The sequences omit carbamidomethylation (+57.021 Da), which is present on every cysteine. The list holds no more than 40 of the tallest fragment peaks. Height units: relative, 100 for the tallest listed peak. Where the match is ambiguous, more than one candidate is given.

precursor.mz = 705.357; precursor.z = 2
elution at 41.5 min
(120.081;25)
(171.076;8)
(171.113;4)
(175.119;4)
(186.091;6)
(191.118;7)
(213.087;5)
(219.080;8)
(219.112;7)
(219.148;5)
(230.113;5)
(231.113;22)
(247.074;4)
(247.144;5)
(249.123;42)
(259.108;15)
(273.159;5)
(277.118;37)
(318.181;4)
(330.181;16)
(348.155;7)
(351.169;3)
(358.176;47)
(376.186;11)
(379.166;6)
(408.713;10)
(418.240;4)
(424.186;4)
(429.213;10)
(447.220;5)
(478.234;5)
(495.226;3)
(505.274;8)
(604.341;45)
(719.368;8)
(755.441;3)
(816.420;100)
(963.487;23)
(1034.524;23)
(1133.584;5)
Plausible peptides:
1. EFVAFPDVSGVSR, 99%
Calculated mass: 1408.6987 Da; Share of listed intensity explained: 82%; Backbone bonds with an ion: 9 of 12; From protein: HEPACAM family member 2 (HEPACAM2, A8MVW5); Organism: Homo sapiens
Fragment matches: F immonium 120.081; internal VA 171.113; y1+ 175.119; internal AF-CO 191.118; internal PD 213.087; internal AF 219.112; internal FV-CO 219.148; internal FV 247.144; a2+ 249.123; b2-H2O+ 259.108; b2+ 277.118; internal FVA 318.181; b3-H2O+ 358.176; b3+ 376.186; y8++ 408.713; y4+ 418.240; b4-H2O+ 429.213; b4+ 447.220; y5+ 505.274; y6+ 604.341; y7+ 719.368; y8+ 816.420; y9+ 963.487; y10+ 1034.524; y11+ 1133.584

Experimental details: Biological source: Homo sapiens. Fragmentation technique: HCD.